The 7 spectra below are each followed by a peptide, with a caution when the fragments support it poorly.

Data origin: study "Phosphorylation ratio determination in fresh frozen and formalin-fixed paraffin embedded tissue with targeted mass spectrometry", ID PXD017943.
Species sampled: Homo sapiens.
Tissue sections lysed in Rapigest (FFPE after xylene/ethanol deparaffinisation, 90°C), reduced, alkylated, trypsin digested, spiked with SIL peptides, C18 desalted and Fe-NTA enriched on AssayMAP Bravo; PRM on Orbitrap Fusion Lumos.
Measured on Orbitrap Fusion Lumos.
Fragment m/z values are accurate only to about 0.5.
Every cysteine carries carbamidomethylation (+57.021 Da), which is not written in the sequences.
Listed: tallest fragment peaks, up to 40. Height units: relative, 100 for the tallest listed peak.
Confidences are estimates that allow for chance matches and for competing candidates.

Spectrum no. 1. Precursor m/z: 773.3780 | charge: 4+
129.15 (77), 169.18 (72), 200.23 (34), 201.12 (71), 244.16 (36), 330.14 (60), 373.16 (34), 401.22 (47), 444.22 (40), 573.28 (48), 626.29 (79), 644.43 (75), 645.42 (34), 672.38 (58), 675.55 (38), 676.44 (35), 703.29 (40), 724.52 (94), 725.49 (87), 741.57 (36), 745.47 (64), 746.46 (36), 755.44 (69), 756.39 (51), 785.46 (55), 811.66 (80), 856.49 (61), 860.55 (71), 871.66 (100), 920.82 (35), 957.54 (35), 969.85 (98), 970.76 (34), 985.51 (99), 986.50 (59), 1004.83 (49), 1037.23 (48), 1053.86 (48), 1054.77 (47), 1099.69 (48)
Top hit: not identified

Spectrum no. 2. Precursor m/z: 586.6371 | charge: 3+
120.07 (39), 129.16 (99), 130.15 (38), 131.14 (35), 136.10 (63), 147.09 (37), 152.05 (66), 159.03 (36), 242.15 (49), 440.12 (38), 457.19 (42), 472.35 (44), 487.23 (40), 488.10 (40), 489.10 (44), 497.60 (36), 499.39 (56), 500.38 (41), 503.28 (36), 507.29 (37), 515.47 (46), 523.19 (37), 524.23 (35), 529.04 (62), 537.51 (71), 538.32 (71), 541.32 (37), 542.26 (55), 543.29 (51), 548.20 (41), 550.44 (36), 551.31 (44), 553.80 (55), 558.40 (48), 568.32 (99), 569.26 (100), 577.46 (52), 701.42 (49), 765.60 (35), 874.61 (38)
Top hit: LQQS[Phospho]HPLSATQIQVK
Confidence: 60%
Also possible: LQQSHPLS[Phospho]ATQIQVK (20%); LQQSHPLSAT[Phospho]QIQVK (20%)
What each peak is (top candidate): {"147.09": "y1", "242.15": "b2", "487.23": "y4", "874.61": "y8"}

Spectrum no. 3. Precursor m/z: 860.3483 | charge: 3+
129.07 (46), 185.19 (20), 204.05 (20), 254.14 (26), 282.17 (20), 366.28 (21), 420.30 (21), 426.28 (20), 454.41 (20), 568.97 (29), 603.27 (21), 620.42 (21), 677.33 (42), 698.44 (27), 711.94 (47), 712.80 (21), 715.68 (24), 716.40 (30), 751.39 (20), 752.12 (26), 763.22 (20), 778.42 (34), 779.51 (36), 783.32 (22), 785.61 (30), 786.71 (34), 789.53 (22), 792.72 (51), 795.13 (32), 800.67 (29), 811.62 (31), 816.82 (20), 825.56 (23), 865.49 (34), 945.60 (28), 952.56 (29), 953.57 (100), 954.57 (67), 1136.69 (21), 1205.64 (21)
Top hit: S[Phospho]NSTETLS[Phospho]PAKS[Phospho]PSSSTGSIASSR
Confidence: 30%
Also possible: S[Phospho]NS[Phospho]TETLSPAKS[Phospho]PSSSTGSIASSR (15%); SNSTET[Phospho]LS[Phospho]PAKS[Phospho]PSSSTGSIASSR (15%); S[Phospho]NSTET[Phospho]LSPAKS[Phospho]PSSSTGSIASSR (10%)
What each peak is (top candidate): {"185.19": "b3²⁺", "254.14": "a2", "282.17": "b2", "420.30": "y4", "568.97": "y12²⁺", "603.27": "y6-NH3 or y13-H3PO4²⁺", "620.42": "y6", "677.33": "y7", "716.40": "y14²⁺", "751.39": "y16-H3PO4²⁺", "752.12": "y15²⁺", "778.42": "y8", "800.67": "y16²⁺", "865.49": "y9", "952.56": "y10", "1136.69": "y12", "1205.64": "y13-H3PO4"}

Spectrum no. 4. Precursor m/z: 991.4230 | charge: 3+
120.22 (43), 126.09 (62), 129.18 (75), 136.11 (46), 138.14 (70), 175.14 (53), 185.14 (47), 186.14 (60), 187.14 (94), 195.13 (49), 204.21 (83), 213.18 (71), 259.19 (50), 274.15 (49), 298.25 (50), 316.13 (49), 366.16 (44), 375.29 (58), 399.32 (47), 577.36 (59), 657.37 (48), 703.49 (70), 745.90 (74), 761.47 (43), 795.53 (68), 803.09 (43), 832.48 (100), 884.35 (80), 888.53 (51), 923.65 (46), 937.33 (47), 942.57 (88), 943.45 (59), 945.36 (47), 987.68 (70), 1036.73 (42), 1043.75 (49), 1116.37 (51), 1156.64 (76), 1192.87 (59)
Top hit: no confident match

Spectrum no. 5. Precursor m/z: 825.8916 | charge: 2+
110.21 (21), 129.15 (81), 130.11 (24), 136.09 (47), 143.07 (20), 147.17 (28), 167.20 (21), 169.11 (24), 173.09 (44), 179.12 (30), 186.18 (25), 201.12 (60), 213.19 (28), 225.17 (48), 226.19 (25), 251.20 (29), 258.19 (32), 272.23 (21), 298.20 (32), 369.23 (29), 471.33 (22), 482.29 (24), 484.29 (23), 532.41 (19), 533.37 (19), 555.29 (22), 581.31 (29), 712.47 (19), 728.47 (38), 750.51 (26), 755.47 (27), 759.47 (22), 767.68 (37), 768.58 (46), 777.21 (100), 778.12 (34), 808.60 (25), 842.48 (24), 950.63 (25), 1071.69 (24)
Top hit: HSSGIVADLSEQS[Phospho]LK
Confidence: 75%
Also possible: HSSGIVADLS[Phospho]EQSLK (25%)
What each peak is (top candidate): {"129.15": "y1-H2O", "147.17": "y1", "225.17": "b2", "369.23": "b4", "482.29": "b5", "484.29": "b10²⁺", "555.29": "y4", "581.31": "b6", "777.21": "prec-H3PO4²⁺", "1071.69": "y10-H3PO4"}

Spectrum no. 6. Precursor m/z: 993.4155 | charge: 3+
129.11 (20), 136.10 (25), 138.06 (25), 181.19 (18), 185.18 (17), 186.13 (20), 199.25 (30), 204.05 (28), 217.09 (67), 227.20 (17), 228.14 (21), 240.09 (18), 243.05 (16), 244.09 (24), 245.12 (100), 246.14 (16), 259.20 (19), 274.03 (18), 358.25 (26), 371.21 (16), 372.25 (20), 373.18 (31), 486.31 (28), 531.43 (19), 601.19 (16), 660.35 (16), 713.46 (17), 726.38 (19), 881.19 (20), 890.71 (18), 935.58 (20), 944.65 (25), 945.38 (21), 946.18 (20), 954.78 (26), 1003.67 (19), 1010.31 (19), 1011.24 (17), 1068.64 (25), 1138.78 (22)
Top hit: unknown

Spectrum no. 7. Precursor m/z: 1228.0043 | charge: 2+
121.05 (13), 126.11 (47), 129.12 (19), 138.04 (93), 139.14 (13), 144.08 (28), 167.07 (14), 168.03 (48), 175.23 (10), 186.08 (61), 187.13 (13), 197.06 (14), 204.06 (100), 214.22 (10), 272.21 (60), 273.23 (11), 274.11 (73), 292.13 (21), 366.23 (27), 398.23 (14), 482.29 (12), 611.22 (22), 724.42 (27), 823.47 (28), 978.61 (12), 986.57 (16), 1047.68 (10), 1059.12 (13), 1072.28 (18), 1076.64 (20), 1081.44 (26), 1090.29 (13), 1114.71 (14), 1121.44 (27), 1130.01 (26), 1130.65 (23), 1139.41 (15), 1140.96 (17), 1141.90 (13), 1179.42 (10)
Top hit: TDHGAEIVYKS[Phospho]PVVS[Phospho]GDTS[Phospho]PR
Confidence: 60%
Also possible: TDHGAEIVYKS[Phospho]PVVSGDT[Phospho]S[Phospho]PR (30%)
What each peak is (top candidate): {"175.23": "y1", "272.21": "y2", "482.29": "b5", "611.22": "b6", "724.42": "b7", "823.47": "b8", "986.57": "b9", "1076.64": "y10-H3PO4", "1114.71": "b10", "1140.96": "b20²⁺", "1179.42": "prec-H3PO4²⁺"}